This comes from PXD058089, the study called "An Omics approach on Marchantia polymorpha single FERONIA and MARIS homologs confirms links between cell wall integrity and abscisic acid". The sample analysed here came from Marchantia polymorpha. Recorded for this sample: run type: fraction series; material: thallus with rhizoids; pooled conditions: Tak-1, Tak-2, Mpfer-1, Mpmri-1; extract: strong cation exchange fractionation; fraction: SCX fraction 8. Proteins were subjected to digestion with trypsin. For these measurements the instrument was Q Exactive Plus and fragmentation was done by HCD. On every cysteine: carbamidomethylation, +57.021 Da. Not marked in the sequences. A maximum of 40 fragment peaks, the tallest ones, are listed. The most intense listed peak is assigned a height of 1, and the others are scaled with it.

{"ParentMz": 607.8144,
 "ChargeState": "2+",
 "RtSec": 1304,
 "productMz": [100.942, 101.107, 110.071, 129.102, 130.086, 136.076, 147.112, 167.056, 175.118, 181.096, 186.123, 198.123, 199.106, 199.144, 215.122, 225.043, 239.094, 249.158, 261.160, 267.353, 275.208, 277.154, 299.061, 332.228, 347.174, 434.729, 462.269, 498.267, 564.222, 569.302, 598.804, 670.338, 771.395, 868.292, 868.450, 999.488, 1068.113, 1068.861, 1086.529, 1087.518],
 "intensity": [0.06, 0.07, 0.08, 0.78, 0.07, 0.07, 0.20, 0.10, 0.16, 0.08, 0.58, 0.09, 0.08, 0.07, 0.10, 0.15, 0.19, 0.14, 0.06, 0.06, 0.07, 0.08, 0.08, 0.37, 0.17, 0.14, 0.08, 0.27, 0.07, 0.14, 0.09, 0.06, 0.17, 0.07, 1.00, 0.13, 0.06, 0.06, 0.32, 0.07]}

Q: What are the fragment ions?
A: 175.118 -> y1, 498.267 -> y4, 569.302 -> y5, 771.395 -> y7, 868.450 -> y8, 434.729 -> y8^2, 999.488 -> y9, 1086.529 -> y10, 347.174 -> b3, 198.123 -> b2-18, 199.106 -> b2-17, 101.107 -> a1, 598.804 -> precursor-18^2

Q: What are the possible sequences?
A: KSMPTTAPPER (0.99)

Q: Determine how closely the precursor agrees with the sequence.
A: The computed m/z is 607.8135; the error is therefore +1.4 ppm.

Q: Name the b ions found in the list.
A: b3.

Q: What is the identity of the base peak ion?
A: m/z 868.450 corresponds to y8, i.e. the last 8 residues (PTTAPPER), charge 1+.